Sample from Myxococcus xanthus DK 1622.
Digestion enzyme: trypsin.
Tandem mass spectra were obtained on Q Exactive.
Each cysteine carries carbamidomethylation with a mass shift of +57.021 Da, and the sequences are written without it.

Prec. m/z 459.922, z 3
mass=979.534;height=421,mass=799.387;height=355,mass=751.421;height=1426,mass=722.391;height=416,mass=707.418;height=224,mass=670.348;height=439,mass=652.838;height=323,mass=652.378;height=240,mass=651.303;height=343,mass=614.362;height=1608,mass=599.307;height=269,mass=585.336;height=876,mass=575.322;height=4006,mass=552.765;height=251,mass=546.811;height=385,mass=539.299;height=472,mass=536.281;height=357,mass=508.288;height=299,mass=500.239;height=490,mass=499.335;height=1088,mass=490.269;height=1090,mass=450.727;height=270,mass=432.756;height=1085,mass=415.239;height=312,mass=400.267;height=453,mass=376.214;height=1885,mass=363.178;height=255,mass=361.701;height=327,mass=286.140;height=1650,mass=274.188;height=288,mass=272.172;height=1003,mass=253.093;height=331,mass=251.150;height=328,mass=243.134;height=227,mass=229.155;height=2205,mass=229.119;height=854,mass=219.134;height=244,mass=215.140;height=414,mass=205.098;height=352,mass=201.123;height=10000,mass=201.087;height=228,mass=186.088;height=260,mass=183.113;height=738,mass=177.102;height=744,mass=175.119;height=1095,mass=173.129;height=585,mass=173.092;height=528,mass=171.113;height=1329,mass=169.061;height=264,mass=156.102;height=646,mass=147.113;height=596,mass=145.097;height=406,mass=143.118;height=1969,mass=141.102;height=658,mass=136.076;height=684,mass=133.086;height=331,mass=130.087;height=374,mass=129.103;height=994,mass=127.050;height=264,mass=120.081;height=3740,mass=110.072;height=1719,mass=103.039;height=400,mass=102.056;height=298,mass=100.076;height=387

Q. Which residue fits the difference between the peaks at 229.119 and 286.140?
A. Observed difference: 57.021. Matching residue: glycine (G). Residue mass: 57.021.

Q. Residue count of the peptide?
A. A total of 12 residues.

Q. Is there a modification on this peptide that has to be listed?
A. The answer is no.

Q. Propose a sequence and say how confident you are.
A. DIGIDLHDVKPR (secure)

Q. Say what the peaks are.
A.
110.072: Imm-H
143.118: int IG-CO
171.113: int IG
175.119: y1
201.123: a2
229.119: b2
251.150: int LH
253.093: int HD
272.172: y2
286.140: b3
376.214: y6²⁺
400.267: y3
432.756: y7²⁺
490.269: y8²⁺
499.335: y4
546.811: y9²⁺
575.322: y10²⁺
614.362: y5
751.421: y6
979.534: y8

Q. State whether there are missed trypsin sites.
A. None.

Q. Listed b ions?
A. b2 and b3.

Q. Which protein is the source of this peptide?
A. Arsenate reductase (MXAN_0575, Q1DET0), residues 54 to 65.